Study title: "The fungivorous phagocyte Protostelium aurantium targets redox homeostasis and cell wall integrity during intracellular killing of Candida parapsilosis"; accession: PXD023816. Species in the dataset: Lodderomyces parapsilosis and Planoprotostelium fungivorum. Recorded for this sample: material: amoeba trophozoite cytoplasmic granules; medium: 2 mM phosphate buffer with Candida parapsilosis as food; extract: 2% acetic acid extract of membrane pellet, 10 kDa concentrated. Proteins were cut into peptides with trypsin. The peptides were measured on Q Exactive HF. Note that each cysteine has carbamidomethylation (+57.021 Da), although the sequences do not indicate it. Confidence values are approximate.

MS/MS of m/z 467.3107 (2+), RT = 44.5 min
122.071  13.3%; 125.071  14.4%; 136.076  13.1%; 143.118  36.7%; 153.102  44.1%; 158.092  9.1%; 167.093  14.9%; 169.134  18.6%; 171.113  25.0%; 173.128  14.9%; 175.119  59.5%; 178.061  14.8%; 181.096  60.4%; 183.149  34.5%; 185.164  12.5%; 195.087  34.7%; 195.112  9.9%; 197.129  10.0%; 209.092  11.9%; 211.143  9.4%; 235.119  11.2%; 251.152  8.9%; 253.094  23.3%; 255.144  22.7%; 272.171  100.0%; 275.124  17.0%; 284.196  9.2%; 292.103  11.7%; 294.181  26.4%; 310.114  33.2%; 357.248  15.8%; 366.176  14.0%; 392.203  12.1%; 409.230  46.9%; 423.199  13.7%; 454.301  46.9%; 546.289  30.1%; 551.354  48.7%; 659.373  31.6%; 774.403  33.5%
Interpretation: AVIVPPPLK - 50%; AVIVPPPIK - 50%
Mass alone cannot separate the I and L versions.
Observed mass: 932.607 Da
Assignments under the best match:
| m/z | ion |
|---|---|
| 357.248 | y3 |
| 454.301 | y4 |
| 551.354 | y5 |
| 171.113 | b2 |
| 284.196 | b3 |
| 153.102 | b2-H2O |
| 143.118 | a2 |
| 294.181 | internal VPP |